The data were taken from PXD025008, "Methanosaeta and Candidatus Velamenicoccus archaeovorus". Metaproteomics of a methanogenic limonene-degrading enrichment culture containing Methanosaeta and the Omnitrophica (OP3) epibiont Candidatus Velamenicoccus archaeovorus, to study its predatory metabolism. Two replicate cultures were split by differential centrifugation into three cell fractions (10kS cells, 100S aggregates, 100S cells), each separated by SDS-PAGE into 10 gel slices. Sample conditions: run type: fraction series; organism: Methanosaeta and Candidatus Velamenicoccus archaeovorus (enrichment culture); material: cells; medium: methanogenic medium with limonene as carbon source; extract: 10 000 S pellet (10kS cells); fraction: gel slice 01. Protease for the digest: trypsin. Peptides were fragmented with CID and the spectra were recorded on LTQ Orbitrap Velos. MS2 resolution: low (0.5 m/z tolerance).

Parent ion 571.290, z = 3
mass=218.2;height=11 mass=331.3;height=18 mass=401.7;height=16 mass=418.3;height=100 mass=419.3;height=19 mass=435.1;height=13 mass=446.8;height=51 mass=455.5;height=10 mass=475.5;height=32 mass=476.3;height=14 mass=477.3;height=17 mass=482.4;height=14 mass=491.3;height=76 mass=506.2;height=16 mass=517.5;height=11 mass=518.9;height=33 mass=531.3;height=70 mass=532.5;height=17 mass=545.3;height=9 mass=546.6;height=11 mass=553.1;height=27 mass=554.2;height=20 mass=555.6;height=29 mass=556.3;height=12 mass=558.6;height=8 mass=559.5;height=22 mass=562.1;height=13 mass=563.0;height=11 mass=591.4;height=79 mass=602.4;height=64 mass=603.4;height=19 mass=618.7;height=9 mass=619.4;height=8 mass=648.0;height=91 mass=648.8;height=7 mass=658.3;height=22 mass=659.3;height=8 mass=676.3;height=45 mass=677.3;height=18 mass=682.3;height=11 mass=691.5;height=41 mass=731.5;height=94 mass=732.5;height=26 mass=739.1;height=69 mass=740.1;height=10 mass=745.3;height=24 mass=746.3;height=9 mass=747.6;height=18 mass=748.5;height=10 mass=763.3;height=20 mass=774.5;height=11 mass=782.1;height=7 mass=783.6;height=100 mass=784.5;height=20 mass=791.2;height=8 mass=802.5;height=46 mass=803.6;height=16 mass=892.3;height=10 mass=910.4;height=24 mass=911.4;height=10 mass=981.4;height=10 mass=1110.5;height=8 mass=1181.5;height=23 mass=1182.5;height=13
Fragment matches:
mz,ion
218.2,y2 +AK
331.3,y3 +L
418.3,y4 +S
531.3,y5 +L
602.4,y6 +A
731.5,y7 +E
802.5,y8 +A
401.7,y8++
475.5,y9++ +F
518.9,y10++ +S
618.7,y12++ +SL
747.6,y14++ +QE
791.2,y15++ +S
676.3,b6
763.3,b7 +S
910.4,b8 +F
981.4,b9 +A
491.3,b9++
1110.5,b10 +E
1181.5,b11 +A
591.4,b11++
648.0,b12++ +L
691.5,b13++ +S
783.6,b15++ +LA
782.1,y15-H2O++
658.3,b6-H2O
745.3,b7-H2O
446.8,b8-H2O++
482.4,b9-H2O++
682.3,b13-H2O++
774.5,b15-H2O++
419.3,y4 isotope
532.5,y5 isotope
603.4,y6 isotope
677.3,b6 isotope
732.5,y7 isotope
803.6,y8 isotope
911.4,b8 isotope
1182.5,b11 isotope
Best hit: MSQESLSFAEALSLAK (0.99)
Modified residues: none
Formula: C74H122N18O26S
Monoisotopic mass: 1710.8498 Da
Intensity explained: 77%
Measured neutral mass: 1710.848 Da
Order taken from the database: Q3-E4, S5-L6